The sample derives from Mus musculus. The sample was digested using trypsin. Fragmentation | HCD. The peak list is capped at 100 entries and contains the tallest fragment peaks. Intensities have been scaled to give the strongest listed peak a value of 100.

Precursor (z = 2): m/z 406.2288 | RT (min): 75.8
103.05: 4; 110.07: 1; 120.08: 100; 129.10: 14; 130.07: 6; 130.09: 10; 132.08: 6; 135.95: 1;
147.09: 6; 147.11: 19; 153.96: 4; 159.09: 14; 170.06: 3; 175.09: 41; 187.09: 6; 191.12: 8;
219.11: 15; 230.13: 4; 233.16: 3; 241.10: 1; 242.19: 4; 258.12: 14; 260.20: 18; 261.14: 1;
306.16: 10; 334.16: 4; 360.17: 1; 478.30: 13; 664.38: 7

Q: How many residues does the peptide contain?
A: It has 7 residues.

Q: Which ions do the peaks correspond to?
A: immonium H at 110.07, y1-H2O at 129.10, y1-NH3 at 130.09, y1 at 147.11, y2-H2O at 242.19, y2 at 260.20, b3 at 306.16

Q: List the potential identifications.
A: AHPVM[Oxidation]LK, 90%